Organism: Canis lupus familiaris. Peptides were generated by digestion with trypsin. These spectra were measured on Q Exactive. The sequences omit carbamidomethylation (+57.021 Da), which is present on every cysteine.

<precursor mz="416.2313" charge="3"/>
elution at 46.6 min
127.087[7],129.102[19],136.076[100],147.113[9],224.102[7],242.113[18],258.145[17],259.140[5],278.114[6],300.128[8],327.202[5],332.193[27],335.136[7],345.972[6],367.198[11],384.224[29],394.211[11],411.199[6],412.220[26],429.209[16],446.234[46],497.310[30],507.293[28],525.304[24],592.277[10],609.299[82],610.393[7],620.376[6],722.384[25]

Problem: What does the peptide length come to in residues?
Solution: Residue count: 12.

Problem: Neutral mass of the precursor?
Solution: The expression (m/z − 1.00728) × 3 evaluates to 1245.672 Da.

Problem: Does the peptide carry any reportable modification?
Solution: No, none to report.

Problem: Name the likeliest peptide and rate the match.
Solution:
  GPSGLLLYNGQK	near certain, 99%

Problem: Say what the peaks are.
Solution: 127.09 = a2+, 129.10 = y1-H2O+, 136.08 = imm Y, 147.11 = y1+, 224.10 = b3-H2O+, 242.11 = b3+, 258.15 = y2-NH3+, 278.11 = internal-YN, 300.13 = internal-NGQ, 332.19 = y3+, 335.14 = internal-YNG, 384.22 = a5+, 394.21 = b5-H2O+, 412.22 = b5+, 429.21 = y4-NH3+, 446.23 = y4+, 497.31 = a6+, 507.29 = b6-H2O+, 525.30 = b6+, 592.28 = y5-NH3+, 609.30 = y5+, 620.38 = b7-H2O+, 722.38 = y6+

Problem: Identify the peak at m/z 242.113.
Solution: m/z 242.113 represents b3+, namely the first 3 residues (GPS), charge 1+.

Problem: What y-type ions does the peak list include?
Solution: y1, y3, y4, y5 and y6.

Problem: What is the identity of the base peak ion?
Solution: The peak at m/z 136.076 belongs to imm Y, i.e. the immonium ion of tyrosine.

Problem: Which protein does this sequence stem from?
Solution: Agrin (AGRN, A0A8C0Q319), residues 1700 to 1711; the same sequence is also encoded elsewhere (other genes: 3).